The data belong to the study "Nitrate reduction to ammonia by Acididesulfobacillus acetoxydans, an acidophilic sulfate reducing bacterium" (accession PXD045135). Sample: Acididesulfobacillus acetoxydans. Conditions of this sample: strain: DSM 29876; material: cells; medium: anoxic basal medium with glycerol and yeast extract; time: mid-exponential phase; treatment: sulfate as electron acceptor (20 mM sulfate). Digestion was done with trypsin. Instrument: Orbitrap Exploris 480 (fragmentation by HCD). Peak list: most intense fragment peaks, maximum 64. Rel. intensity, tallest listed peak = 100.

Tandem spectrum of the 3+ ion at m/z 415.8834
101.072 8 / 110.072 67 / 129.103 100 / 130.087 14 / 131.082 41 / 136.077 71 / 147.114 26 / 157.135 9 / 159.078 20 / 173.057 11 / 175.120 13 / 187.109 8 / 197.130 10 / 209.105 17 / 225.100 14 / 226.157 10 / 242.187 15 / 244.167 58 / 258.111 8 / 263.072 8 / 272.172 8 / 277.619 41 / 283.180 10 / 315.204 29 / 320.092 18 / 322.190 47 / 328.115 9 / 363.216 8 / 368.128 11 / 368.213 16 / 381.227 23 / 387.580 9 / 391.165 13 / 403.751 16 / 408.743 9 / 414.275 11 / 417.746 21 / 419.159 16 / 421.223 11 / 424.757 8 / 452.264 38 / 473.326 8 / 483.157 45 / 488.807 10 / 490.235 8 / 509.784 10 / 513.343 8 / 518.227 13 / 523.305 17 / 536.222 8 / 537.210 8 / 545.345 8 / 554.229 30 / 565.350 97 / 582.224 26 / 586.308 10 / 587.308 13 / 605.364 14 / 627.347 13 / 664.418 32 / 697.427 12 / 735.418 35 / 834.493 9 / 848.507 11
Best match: YGM[Oxidation]DVVLAHPK (99%)
Chemical formula: C56H88N14O16S
Calculated monoisotopic mass: 1244.6223 Da
Precursor mass error: +4.8 ppm
Explained intensity: 57%
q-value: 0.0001
Protein's organism: Acididesulfobacillus acetoxydans
Precursor neutral mass: 1244.628 Da
Interpreted peaks: 147.114 [y1], 244.167 [y2], 381.227 [y3], 452.264 [y4], 565.350 [y5], 283.180 [y5++], 664.418 [y6], 368.128 [b3], 483.157 [b4], 582.224 [b5], 129.103 [y1-H2O], 130.087 [y1-NH3], 226.157 [y2-H2O], 363.216 [y3-H2O], 419.159 [b4-CH4SO], 518.227 [b5-CH4SO], 554.229 [a5], 320.092 [internal GM[Oxidation]D], 322.190 [internal LAH], 110.072 [immonium H], 136.077 [immonium Y]
Looks chimeric with: SALKLPSHVPAK [z=3] - 159.078 [b2], 315.204 [y3], 414.275 [y4], 513.343 [b5], 697.427 [b7], 735.418 [y7], 834.493 [b8], 848.507 [y8]